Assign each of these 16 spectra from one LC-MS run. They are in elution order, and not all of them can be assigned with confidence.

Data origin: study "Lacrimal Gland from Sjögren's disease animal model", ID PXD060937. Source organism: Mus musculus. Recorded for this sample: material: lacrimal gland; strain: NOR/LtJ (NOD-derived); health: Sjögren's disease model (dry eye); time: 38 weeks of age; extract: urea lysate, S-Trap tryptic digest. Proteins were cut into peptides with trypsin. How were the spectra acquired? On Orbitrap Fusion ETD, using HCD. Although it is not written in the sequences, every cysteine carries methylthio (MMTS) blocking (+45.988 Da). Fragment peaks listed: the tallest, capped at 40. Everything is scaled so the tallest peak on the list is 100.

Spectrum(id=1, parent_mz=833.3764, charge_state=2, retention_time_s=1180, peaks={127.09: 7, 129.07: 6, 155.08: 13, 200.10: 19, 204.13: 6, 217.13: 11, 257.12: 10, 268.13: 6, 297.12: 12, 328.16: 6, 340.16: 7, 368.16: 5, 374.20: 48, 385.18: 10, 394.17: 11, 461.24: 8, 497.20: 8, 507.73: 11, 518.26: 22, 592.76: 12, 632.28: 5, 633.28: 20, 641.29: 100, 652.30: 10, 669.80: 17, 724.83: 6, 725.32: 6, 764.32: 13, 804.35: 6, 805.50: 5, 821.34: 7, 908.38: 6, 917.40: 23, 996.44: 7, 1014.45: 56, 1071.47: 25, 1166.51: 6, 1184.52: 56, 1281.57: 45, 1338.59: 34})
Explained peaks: no assignments
Candidate: unassigned
Measured neutral mass: 1664.738 Da

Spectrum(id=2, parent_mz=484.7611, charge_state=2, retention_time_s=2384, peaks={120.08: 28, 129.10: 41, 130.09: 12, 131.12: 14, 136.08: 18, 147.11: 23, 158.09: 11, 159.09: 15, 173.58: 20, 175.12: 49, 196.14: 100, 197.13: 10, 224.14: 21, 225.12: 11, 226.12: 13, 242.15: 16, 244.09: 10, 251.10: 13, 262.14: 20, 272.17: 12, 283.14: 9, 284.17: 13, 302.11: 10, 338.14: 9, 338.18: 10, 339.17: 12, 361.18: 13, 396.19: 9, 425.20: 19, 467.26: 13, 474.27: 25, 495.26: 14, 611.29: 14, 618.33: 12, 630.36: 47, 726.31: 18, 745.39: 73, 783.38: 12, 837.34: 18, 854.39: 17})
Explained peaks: 158.09: y1-NH3, 175.12: y1, 224.14: b2-H2O, 225.12: b2-NH3, 242.15: b2, 339.17: b3, 361.18: y3, 396.19: b4, 467.26: a5, 474.27: y4, 495.26: b5, 630.36: y6
Candidate: QLD[Dehydrated]GVLGER (confidence 0.80)
Measured neutral mass: 967.508 Da

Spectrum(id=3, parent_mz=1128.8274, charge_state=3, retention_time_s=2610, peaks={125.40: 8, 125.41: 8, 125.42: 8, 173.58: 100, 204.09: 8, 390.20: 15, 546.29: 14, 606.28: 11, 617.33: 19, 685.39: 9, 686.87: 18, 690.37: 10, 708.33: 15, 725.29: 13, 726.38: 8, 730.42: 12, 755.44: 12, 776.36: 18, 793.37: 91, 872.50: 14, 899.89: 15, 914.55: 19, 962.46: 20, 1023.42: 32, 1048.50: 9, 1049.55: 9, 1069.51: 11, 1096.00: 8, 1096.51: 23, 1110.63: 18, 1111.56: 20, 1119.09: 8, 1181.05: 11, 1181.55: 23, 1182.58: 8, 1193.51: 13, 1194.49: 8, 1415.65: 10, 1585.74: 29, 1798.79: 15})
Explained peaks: 390.20: y4, 546.29: y6, 617.33: y7, 730.42: y8, 872.50: y10
Candidate: GSEGSPGHPGQ[Deamidated]PGPPGPPGAPGPCCGGGAAAIAGVGGEK isolated at M+2 (confidence 0.45); or GSEGSPGHPGQPGPPGPPGAPGPCCGGGAAAIAGVGGEK isolated at M+3 (confidence 0.15)
Either deamidation, or the instrument picked a heavier isotope.
Measured neutral mass: 3383.460 Da (M+2 peak)

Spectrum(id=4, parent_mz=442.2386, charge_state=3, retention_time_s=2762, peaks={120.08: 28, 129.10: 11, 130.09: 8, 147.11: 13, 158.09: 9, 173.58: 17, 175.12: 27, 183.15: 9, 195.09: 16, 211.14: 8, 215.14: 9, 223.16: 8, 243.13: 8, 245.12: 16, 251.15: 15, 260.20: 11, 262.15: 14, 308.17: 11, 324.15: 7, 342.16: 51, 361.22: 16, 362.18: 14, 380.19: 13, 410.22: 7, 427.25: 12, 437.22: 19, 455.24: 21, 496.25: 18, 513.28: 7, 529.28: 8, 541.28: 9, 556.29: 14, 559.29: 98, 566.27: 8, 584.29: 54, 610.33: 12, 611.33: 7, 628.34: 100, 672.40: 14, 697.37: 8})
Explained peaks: 120.08: imm F, 158.09: y1-NH3, 175.12: y1, 183.15: internal-IP-CO, 195.09: internal-GH, 211.14: internal-IP, 215.14: internal-LE-CO, 223.16: internal-HL-CO, 243.13: internal-LE, 245.12: y2-NH3, 251.15: internal-HL, 262.15: y2, 308.17: internal-GHL, 324.15: b3-H2O, 342.16: b3, 361.22: y3, 362.18: internal-HLE-H2O, 380.19: internal-HLE, 427.25: a4, 437.22: internal-GHLE, 455.24: b4, 513.28: y5-H2O, 556.29: a5, 566.27: b5-H2O, 584.29: b5, 610.33: y6-H2O, 628.34: y6, 697.37: b6
Candidate: FGHLEIPST[Dehydrated]VSR (confidence 0.50); or FGHLEIPS[Dehydrated]TVSR (confidence 0.35)
The peaks do not settle the modification site.
Measured neutral mass: 1323.694 Da

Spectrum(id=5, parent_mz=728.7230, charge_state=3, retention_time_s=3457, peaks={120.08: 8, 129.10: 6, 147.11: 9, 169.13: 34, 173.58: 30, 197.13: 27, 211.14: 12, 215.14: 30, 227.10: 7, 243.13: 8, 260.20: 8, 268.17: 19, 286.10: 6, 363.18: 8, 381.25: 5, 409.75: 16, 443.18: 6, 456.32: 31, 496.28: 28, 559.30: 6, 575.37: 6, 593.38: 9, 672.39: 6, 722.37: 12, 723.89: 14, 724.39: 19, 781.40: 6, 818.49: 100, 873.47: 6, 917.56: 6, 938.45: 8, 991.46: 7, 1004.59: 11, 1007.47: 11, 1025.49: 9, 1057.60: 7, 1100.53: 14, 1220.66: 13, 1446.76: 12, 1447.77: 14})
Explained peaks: 129.10: y1-H2O, 147.11: y1, 169.13: internal-PV-CO, 197.13: internal-PV, 211.14: internal-LP, 215.14: a2, 227.10: internal-PE, 243.13: b2, 260.20: y2, 268.17: internal-PVA, 363.18: internal-PQH, 381.25: internal-LPVA, 409.75: y7++, 443.18: internal-PESE, 456.32: y4, 496.28: internal-PVALD, 559.30: internal-PQHPV, 593.38: y5, 672.39: internal-PQHPVI, 723.89: y13++, 724.39: y13++ isotope, 781.40: y14++, 818.49: y7, 873.47: y16++, 917.56: y8, 1004.59: y9, 1220.66: y11, 1446.76: y13, 1447.77: y13 isotope
Candidate: ELPVALDPESESVPQHPVIK (confidence 0.99)
Calculated mass: 2183.1474 Da | Measured neutral mass: 2183.147 Da

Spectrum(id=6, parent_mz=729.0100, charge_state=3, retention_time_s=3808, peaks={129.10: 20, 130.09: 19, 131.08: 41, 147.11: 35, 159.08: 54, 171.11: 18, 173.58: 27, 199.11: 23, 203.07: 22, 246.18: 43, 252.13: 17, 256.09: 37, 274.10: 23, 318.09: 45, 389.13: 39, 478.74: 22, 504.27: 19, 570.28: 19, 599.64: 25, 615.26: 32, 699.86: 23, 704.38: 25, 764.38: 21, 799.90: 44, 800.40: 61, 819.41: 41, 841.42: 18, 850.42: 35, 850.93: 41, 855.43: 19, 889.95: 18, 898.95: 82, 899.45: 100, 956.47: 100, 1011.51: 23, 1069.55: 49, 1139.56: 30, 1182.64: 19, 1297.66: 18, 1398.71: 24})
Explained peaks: 129.10: y1-H2O, 130.09: y1-NH3, 131.08: a2, 147.11: y1, 159.08: b2, 171.11: internal-PT-CO, 199.11: internal-PT, 203.07: internal-SD, 246.18: y2, 256.09: b3-H2O, 274.10: b3, 318.09: internal-SDD, 389.13: b4, 478.74: y8++, 504.27: y4, 615.26: internal-PTAETD, 699.86: y12++, 704.38: y6, 764.38: y13++, 799.90: y14++, 800.40: y14++ isotope, 819.41: y7, 841.42: y15-H2O++, 850.42: y15++, 850.93: y15++ isotope, 889.95: y16-H2O++, 898.95: y16++, 899.45: y16++ isotope, 956.47: y8, 1069.55: y9, 1182.64: y10, 1297.66: y11, 1398.71: y12
Candidate: ASDDPTAETDIIHDTVEEVK (confidence 0.99)
Calculated mass: 2184.0070 Da | Measured neutral mass: 2184.008 Da

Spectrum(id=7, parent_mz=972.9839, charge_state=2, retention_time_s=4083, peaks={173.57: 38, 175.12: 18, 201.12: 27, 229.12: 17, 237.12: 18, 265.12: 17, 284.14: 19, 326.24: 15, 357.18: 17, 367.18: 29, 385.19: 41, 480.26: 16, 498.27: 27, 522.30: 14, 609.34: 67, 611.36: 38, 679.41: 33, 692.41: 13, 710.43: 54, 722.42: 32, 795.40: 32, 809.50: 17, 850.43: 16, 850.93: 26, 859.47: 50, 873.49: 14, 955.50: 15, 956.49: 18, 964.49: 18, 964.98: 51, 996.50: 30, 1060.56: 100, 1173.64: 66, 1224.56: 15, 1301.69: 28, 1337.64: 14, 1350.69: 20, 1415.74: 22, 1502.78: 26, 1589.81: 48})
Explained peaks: 237.12: a2, 265.12: b2, 679.41: y6, 996.50: y9, 1350.69: y13
Candidate: TYITDPVSAPCAPPLQPK isolated at M+1 (confidence 0.55)
Measured neutral mass: 1943.953 Da (M+1 peak)

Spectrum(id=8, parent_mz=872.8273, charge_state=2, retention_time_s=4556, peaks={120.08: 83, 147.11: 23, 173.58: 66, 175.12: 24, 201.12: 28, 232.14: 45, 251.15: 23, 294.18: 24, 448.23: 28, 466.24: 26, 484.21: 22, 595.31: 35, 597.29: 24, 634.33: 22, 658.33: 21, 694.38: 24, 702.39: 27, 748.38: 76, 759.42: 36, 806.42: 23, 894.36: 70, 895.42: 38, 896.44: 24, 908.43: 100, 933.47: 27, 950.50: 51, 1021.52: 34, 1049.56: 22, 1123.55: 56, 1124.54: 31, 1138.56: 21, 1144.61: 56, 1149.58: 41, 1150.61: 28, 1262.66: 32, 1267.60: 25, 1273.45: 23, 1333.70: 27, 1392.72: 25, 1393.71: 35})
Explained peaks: 175.12: y1, 201.12: a2, 232.14: y2, 894.36: y8, 1273.45: y11
Candidate: DINECETPGICMN[Deamidated]GR (confidence 0.70)
Measured neutral mass: 1743.640 Da

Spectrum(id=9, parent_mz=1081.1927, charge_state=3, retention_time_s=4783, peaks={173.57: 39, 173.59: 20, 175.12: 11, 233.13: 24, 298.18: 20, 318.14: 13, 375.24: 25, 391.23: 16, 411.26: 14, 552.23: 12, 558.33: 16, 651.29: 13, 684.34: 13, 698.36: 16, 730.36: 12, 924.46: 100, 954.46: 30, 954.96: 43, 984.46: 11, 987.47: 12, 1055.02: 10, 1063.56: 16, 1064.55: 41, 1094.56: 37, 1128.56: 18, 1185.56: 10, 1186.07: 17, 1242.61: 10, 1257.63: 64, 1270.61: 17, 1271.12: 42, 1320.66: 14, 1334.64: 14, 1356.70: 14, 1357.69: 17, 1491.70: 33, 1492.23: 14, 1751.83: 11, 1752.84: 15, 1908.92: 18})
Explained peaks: 175.12: y1, 233.13: a2, 298.18: internal-SLP, 318.14: b3, 375.24: y3, 552.23: internal-PGMEH, 651.29: internal-PGMEHV, 684.34: b7-H2O, 698.36: y6, 924.46: y8, 954.46: y17++, 954.96: y17++ isotope, 987.47: b10, 1094.56: y10, 1185.56: y21++, 1186.07: y21++ isotope, 1257.63: y11, 1270.61: y23++, 1271.12: y23++ isotope, 1334.64: b13, 1356.70: y12, 1357.69: y12 isotope
Candidate: PYGPTSVGLDFSLPGMEHVYGIPEHADSLR (confidence 0.90)
Calculated mass: 3240.5550 Da | Measured neutral mass: 3240.556 Da

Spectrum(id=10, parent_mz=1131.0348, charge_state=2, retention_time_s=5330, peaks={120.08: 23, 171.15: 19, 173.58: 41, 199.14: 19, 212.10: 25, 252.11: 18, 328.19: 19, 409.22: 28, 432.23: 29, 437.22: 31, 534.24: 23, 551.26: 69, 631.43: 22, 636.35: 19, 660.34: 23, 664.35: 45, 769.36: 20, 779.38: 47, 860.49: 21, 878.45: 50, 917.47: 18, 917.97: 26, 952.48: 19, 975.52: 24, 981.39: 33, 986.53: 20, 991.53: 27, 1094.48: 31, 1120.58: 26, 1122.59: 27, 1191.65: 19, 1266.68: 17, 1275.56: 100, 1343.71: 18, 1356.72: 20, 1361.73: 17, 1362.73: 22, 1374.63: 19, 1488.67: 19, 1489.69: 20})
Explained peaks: 120.08: imm F, 171.15: a2, 199.14: b2, 328.19: b3, 432.23: y3, 660.34: b6, 769.36: y6, 986.53: b9, 1275.56: y10, 1374.63: y11, 1488.67: y12
Candidate: VVEANFLNVPDMYSSYHLY (confidence 0.90)
Calculated mass: 2260.0511 Da | Measured neutral mass: 2260.055 Da

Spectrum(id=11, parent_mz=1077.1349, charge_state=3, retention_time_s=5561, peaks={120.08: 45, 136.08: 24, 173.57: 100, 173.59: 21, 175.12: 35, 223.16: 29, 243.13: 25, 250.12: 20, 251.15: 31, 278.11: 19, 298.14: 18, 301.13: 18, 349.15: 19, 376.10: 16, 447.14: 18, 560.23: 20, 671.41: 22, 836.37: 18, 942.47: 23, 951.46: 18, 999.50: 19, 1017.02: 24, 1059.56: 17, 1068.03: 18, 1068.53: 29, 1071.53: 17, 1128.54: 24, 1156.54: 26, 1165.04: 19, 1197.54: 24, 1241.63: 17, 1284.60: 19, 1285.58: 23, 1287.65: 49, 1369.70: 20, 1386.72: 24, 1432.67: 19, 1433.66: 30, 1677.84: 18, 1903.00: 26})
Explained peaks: 120.08: imm F, 136.08: imm Y
Candidate: KVMWNTAVHSEFMHDHVDYGFQSCEGK isolated at M+1 (confidence 0.15); or KVMWN[Deamidated]TAVHSEFMHDHVDYGFQSCEGK (confidence 0.10); or M[Oxidation]KRHRPVSSSESSDECPSTSFTSSSMYR isolated at M+1 (confidence 0.10)
Measured neutral mass: 3228.383 Da (M+1 peak)

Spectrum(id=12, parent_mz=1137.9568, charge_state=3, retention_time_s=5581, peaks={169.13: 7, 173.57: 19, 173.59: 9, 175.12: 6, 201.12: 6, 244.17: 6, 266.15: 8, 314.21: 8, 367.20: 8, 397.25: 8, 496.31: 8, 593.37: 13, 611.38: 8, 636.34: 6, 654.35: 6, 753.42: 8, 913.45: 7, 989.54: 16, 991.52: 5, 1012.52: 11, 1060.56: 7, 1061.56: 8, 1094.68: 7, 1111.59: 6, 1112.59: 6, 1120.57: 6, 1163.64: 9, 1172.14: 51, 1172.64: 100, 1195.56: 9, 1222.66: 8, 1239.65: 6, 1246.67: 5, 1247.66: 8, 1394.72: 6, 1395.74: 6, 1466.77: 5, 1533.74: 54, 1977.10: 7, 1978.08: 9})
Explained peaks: 175.12: y1, 266.15: internal-PPA, 314.21: internal-VIT, 367.20: internal-TPPA, 397.25: internal-PVSI, 496.31: internal-PVSIV, 636.34: b7-H2O, 654.35: b7, 753.42: b8, 913.45: y8, 1012.52: y9, 1111.59: y10, 1112.59: y10 isotope, 1172.14: y22++, 1172.64: y22++ isotope, 1222.66: y23++, 1239.65: y11, 1977.10: y18, 1978.08: y18 isotope
Candidate: EGAPVSIVITTPPATPALLETLQVVQSGEHSLR isolated at M+1 (confidence 0.90)
Calculated mass: 3409.8457 Da | Measured neutral mass: 3410.849 Da (M+1 peak)

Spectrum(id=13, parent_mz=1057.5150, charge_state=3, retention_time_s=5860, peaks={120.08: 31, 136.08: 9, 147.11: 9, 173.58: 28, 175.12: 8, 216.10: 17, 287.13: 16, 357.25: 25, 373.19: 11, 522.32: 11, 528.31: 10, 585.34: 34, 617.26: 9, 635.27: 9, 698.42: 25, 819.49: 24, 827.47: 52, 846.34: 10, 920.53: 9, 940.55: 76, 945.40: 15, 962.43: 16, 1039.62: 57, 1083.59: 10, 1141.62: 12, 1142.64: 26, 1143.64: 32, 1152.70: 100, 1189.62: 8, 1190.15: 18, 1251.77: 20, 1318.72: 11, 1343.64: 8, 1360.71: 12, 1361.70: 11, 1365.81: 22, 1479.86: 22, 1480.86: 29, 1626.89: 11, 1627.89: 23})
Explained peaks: 120.08: imm F, 136.08: imm Y, 175.12: y1, 216.10: b2, 287.13: b3, 522.32: y4, 819.49: y7, 920.53: y8, 1083.59: y9
Candidate: SQAFLEMASEEAAVTMINYYTPVTPHLR isolated at M+1 (confidence 0.85)
Calculated mass: 3168.5260 Da | Measured neutral mass: 3169.523 Da (M+1 peak)

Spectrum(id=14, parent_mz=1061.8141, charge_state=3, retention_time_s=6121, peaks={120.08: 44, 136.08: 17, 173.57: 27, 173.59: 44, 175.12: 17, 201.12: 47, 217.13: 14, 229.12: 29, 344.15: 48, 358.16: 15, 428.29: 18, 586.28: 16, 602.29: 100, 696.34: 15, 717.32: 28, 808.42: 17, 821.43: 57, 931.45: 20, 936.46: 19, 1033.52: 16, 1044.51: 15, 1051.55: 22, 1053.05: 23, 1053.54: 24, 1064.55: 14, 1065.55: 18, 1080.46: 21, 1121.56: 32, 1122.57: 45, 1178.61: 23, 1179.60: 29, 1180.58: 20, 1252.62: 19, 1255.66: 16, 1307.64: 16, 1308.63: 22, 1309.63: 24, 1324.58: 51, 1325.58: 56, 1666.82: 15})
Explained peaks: 120.08: imm F, 175.12: y1, 602.29: y5, 696.34: b6, 717.32: y6, 931.45: y8, 1080.46: y9, 1324.58: y11, 1325.58: y11 isotope
Candidate: STFFNVLTNSQASAENFPFCTIDPNESR isolated at M+1 (confidence 0.90)
Calculated mass: 3181.4121 Da | Measured neutral mass: 3182.420 Da (M+1 peak)

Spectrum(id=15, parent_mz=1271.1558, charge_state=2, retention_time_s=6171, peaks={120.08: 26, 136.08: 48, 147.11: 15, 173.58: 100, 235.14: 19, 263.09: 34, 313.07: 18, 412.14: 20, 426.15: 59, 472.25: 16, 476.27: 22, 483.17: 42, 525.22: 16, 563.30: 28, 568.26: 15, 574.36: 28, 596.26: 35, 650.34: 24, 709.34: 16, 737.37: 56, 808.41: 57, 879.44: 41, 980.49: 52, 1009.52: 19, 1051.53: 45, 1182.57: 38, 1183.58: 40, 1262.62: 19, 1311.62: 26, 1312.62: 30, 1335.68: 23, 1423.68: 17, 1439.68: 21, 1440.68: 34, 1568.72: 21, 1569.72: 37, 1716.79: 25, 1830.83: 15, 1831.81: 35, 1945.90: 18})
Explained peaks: 120.08: imm F, 136.08: imm Y, 147.11: y1, 574.36: y6, 1335.68: y13
Candidate: VPFLNSYIDGVTMEEATVSGILGK isolated at M+1 (confidence 0.45)
Measured neutral mass: 2540.297 Da (M+1 peak)

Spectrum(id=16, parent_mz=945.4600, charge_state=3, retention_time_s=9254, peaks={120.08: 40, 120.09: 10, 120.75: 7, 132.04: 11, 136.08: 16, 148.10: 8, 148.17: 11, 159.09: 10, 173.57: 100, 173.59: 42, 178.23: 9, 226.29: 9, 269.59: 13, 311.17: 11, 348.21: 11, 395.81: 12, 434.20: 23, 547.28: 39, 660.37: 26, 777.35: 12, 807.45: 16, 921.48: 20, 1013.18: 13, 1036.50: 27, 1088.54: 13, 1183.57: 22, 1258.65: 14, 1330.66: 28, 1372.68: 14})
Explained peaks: 120.08: imm F, 159.09: imm W, 311.17: b4-H2O, 434.20: y4, 547.28: y5, 660.37: y6, 807.45: y7, 921.48: y8, 1036.50: y9, 1088.54: b10, 1183.57: y10, 1330.66: y11
Candidate: SAIGLELWSMTSDIFFDNFIISGDR (confidence 0.90)
Calculated mass: 2833.3633 Da | Measured neutral mass: 2833.358 Da